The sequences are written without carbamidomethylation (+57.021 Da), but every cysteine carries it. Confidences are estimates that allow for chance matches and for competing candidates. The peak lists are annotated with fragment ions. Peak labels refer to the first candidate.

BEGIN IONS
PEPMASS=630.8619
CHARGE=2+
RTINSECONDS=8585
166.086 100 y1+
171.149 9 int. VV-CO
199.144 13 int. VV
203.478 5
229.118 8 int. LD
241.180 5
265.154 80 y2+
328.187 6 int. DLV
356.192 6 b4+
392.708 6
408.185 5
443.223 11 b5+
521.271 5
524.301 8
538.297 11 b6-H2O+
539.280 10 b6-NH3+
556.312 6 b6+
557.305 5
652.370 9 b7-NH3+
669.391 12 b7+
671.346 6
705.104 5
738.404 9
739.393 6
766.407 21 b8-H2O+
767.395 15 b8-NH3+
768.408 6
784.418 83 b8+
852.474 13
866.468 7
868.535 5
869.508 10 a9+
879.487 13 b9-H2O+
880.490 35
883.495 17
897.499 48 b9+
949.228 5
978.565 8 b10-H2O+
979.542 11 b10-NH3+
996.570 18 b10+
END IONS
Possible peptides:
1. LGANSLLDLVVF - very strong
Formula: C59H97N13O17
Theoretical neutral mass: 1259.7125 Da
Mass error: -2.6 ppm
Share of listed intensity explained: 77%
Backbone bonds with an ion: 8 of 11
Cleavage: one end was not made by the enzyme
Order not fixed by the main ion series: L1-N4

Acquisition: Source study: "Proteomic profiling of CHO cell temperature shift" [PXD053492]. The specimen is from Cricetulus griseus. Proteolytic enzyme: trypsin. Instrument: Orbitrap Eclipse (fragmentation by HCD).